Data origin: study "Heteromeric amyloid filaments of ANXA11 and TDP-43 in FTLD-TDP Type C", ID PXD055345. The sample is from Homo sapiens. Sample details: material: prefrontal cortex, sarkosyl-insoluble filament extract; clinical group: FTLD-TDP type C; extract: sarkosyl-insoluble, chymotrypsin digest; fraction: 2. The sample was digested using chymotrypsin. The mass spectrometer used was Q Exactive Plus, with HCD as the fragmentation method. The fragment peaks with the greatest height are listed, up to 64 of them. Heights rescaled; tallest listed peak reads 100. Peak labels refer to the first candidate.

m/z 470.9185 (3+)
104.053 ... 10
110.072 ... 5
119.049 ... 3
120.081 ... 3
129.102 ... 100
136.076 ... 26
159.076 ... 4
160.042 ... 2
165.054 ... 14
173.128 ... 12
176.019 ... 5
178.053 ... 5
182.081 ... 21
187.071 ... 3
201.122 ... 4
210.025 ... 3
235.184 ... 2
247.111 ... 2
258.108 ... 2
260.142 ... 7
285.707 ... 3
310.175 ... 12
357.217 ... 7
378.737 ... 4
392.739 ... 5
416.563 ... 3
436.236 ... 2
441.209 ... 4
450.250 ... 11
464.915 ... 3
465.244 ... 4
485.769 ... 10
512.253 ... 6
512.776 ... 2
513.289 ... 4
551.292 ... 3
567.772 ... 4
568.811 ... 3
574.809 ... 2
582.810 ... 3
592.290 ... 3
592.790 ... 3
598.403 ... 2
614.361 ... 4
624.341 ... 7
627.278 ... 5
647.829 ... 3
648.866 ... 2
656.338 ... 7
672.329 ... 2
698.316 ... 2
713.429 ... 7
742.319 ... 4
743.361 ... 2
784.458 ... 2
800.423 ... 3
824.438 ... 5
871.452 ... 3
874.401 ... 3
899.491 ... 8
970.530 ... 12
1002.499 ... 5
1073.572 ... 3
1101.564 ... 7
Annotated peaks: 182.081 y1; 310.175 y2; 512.253 y4; 627.278 y5; 698.316 y6; 592.290 y10(2+); 656.338 y11(2+); 598.403 b5; 713.429 b6; 357.217 b6(2+); 392.739 b7(2+); 899.491 b8; 450.250 b8(2+); 970.530 b9; 485.769 b9(2+); 1101.564 b10; 551.292 b10(2+); 647.829 y11-NH3(2+); 1073.572 a10; 464.915 p-H2O(3+); 465.244 p-NH3(3+); 159.076 internal DA-CO; 187.071 internal DA; 258.108 internal ADA; 260.142 internal MK; 104.053 imm M; 136.076 imm Y; 592.790 y10(2+) isotope
Rank 1: VKRLTDADAMKY
Confidence in the match: 99%
Modifications: none
Calculated mass: 1409.7337 Da
Explained intensity: 45%
Protein match: ATP synthase F(1) complex subunit alpha, mitochondrial (ATP5F1A, P25705)
Precursor neutral mass: 1409.734 Da
Stretches of unproven order: R3-T5